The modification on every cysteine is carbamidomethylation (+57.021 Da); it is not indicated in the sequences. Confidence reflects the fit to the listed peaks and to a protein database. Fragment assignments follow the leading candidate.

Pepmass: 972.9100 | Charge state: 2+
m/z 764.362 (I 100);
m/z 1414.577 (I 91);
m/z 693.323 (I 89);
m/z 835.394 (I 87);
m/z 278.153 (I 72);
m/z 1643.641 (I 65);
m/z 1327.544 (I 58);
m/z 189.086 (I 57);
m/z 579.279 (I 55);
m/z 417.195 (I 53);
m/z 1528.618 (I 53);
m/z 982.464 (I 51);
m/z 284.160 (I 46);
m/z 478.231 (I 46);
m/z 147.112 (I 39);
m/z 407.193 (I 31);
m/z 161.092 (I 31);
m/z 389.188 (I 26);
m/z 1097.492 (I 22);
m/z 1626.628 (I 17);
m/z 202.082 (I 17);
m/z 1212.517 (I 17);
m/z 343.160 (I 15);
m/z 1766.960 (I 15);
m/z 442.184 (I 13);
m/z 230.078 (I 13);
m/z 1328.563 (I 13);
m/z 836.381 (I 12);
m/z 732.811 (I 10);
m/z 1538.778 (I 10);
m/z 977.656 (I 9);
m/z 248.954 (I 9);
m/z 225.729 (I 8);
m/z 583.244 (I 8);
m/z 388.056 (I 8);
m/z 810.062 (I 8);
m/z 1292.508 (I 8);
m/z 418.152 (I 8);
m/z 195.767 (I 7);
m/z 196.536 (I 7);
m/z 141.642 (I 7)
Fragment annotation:
147.112 → y1
161.092 → a2
189.086 → b2
202.082 → int(NS)
230.078 → int(DN)
278.153 → y2
284.160 → b3-H2O
343.160 → int(IDN)
389.188 → y3-H2O
407.193 → y3
417.195 → b4
478.231 → y4
579.279 → y5
693.323 → y6
764.362 → y7
835.394 → y8
982.464 → y9
1097.492 → y10
1212.517 → y11
1327.544 → y12
1414.577 → y13
1528.618 → y14
1626.628 → y15-NH3
1643.641 → y15
Proposed peptide: TSIDNSS[Formyl]DDFAANTAEMK [0.90]
Chemical formula: C78H121N21O35S; Theoretical neutral mass: 1943.8055 Da; Explained intensity: 88%; Cleavages seen: 16 of 17; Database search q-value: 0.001; Source protein: Probable methylcrotonoyl-CoA carboxylase beta chain, mitochondrial (mccc-2, P34385); Protein's organism: Caenorhabditis elegans; Measured neutral mass: 1943.805 Da; Order taken from the database: T1-S2

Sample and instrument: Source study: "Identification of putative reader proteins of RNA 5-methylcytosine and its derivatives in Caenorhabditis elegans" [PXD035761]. The origin of the sample is Caenorhabditis elegans. Conditions of this sample: material: whole worm lysate, RNA bait pulldown; time: gravid adult; medium: NGM plates with E. coli HB101. The sample was digested using trypsin. Measurements were performed with Q Exactive as the instrument. Processing: isotope clusters collapsed and converted to charge 1; other peaks left as measured.